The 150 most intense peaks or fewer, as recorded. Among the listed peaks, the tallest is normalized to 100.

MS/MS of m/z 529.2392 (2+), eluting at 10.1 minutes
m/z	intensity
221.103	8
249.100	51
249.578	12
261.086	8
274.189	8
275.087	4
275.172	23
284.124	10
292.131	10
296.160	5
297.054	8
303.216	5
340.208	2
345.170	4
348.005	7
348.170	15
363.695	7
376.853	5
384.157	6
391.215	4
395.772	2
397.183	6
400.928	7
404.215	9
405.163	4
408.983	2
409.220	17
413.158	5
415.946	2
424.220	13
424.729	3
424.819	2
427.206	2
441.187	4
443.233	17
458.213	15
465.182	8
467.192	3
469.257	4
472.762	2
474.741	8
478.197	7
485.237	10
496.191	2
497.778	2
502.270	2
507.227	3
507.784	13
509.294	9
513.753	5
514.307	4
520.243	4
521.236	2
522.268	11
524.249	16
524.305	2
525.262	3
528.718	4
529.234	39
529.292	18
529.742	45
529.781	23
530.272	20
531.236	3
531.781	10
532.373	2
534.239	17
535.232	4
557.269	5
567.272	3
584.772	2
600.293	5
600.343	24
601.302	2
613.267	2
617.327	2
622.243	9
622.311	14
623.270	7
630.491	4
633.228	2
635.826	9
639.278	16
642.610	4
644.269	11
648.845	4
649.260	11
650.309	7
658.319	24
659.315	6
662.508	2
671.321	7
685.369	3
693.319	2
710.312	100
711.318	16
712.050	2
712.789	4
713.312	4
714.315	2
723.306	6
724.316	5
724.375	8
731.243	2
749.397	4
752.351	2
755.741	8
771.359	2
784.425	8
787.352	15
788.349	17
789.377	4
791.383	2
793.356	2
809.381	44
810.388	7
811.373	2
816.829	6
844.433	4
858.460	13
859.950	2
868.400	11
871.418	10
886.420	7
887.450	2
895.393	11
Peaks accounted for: 221.103 -> a2, 249.100 -> b2, 348.170 -> b3, 409.220 -> y3, 507.227 -> y4-NH3, 520.243 -> prec-H2O++, 524.249 -> y4, 534.239 -> b5, 622.243 -> y5-NH3, 639.278 -> y5, 649.260 -> b6, 710.312 -> y6, 711.318 -> y6 iso1, 791.383 -> y7-H2O, 809.381 -> y7, 810.388 -> y7 iso1
Match: [Gln->pyro-Glu]-QHVADDYAR (prob. 0.99)
Elemental formula: C45H64N14O16 | Monoisotopic mass: 1056.4625 Da | Error: +1.3 ppm | Residues whose order the peaks leave open: Q1-H2, Y7-R9

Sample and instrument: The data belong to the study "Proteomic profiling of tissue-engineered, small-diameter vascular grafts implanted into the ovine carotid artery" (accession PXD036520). Organism of origin: Ovis aries. Proteins were digested with trypsin. Data were collected on timsTOF Pro.